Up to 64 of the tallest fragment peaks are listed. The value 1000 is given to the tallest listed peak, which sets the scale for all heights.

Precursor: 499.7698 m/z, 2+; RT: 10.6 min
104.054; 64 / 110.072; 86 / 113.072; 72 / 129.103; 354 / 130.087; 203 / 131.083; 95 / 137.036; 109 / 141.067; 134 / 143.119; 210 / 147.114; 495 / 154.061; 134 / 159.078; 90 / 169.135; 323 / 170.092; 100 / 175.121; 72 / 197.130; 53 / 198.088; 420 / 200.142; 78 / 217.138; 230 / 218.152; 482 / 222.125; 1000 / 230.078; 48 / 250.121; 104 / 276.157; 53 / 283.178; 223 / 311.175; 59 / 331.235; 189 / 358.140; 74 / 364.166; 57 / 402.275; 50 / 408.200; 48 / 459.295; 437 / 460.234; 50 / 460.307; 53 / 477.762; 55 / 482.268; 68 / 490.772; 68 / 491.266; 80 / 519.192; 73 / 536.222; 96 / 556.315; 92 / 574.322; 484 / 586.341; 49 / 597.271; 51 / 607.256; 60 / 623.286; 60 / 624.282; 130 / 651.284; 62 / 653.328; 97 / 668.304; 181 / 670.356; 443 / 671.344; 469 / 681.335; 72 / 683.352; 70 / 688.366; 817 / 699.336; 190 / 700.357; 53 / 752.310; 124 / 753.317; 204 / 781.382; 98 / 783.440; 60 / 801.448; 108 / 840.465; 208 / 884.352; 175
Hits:
* GTGIND[Dehydrated]GALAK (confidence 60%)
Explained peaks: 147.114 [y1]; 218.152 [y2]; 331.235 [y3]; 402.275 [y4]; 459.295 [y5]; 556.315 [y6]; 670.356 [y7]; 783.440 [y8]; 840.465 [y9]; 159.078 [b2]; 597.271 [b7]; 668.304 [b8]; 781.382 [b9]; 129.103 [y1-H2O]; 130.087 [y1-NH3]; 200.142 [y2-H2O]; 653.328 [y7-NH3]; 141.067 [b2-H2O]; 198.088 [b3-H2O]; 311.175 [b4-H2O]; 651.284 [b8-NH3]; 131.083 [a2]

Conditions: The biological source of the sample is Acididesulfobacillus acetoxydans. Conditions of this sample: strain: DSM 29876; material: cells; medium: anoxic basal medium with glycerol and yeast extract; time: mid-exponential phase; treatment: nitrate as electron acceptor (20 mM nitrate). The digesting enzyme was trypsin. The spectra come from Orbitrap Exploris 480, and fragmentation was by HCD.